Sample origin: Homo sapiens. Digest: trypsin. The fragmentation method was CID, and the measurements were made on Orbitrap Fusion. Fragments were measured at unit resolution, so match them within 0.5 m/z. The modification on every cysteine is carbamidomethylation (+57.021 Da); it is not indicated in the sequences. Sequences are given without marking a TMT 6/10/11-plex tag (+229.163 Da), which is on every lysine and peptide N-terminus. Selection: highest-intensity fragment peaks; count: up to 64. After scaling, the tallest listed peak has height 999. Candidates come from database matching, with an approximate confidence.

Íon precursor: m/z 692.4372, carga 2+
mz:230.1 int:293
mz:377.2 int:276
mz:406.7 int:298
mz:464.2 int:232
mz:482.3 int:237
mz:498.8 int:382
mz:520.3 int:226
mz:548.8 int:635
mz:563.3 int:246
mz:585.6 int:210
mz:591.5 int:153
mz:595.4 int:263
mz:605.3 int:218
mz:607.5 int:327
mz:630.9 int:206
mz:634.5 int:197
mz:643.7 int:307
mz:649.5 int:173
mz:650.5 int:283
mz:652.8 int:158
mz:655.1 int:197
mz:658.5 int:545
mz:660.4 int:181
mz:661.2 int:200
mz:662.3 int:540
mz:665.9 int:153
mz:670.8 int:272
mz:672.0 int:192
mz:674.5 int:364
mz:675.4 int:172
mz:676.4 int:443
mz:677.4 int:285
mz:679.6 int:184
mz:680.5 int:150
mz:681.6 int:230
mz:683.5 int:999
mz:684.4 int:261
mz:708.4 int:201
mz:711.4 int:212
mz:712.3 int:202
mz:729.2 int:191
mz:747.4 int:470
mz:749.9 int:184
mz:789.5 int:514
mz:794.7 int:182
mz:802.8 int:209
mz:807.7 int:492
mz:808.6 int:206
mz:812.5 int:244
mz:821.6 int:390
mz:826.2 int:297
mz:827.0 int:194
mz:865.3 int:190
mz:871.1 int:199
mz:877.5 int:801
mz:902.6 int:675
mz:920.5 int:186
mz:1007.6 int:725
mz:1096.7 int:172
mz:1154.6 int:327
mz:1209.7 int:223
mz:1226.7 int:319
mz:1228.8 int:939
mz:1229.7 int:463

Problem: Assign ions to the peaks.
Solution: 482.3 is y4+; 595.4 is y5+ +L; 708.4 is y6+ +L; 821.6 is y7+ +L; 920.5 is y8+ +V; 1007.6 is y9+ +S; 377.2 is b1+ +F; 464.2 is b2+ +S; 563.3 is b3+ +V; 676.4 is b4+ +L; 789.5 is b5+ +L; 902.6 is b6+ +L; 520.3 is b7++ +H; 1096.7 is b8+ +G; 548.8 is b8++; 1209.7 is b9+ +I; 658.5 is b4-H2O+; 683.5 is precursor-H2O++

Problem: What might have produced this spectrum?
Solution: FSVLLLHGIR (0.99)

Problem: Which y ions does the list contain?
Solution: y4, y5, y6, y7, y8 and y9.

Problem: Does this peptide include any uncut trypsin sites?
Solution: Missed sites: 0.

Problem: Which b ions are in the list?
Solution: b1, b2, b3, b4, b5, b6, b7, b8 and b9.